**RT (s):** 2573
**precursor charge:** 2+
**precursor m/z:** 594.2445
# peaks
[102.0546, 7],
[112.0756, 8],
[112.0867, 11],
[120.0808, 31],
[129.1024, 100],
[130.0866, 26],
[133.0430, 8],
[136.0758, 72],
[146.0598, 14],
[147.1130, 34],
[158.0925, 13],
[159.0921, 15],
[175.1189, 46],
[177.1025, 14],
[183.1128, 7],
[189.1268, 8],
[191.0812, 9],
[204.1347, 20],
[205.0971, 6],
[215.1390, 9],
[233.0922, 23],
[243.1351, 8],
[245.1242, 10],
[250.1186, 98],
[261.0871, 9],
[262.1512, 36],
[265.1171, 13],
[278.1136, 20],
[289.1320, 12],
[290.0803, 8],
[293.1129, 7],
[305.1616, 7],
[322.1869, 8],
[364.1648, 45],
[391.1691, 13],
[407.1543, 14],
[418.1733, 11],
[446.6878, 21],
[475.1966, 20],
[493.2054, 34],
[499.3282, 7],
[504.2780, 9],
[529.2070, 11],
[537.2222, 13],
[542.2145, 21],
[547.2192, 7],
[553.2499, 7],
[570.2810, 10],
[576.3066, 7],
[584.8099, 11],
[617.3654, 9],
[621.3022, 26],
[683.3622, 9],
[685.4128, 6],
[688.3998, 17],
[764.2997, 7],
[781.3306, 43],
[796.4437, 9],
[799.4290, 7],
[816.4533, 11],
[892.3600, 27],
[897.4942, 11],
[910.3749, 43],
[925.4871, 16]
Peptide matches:
1. NYEC(+57.02)KEC(+57.02)GK (secure, 99%)
Modifications: carbamidomethylation on C4 and carbamidomethylation on C7 | Molecular formula: C47H74N14O18S2 | Error: -0.2 ppm | Share of listed intensity explained: 62% | Stretches of unproven order: none
Ions assigned: 102.0546 = Imm-E, 129.1024 = y1-H2O, 130.0866 = y1-NH3, 133.0430 = Imm-C(cam), 136.0758 = Imm-Y, 147.1130 = y1, 204.1347 = y2, 250.1186 = a2, 261.0871 = b2-NH3, 265.1171 = internal-YE-CO, 278.1136 = b2, 289.1320 = internal-C(+57.02)K, 290.0803 = internal-EC(+57.02), 293.1129 = internal-YE, 364.1648 = y3, 391.1691 = y6^2, 407.1543 = b3, 418.1733 = internal-EC(+57.02)K, 446.6878 = y7-H2O^2, 475.1966 = y4-H2O, 493.2054 = y4, 537.2222 = y8^2, 547.2192 = internal-EC(+57.02)KE, 621.3022 = y5, 764.2997 = y6-NH3, 781.3306 = y6, 892.3600 = y7-H2O, 910.3749 = y7

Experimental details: Recorded for this sample: run type: standard. Fragmented by HCD. Origin: chemical peptide synthesis.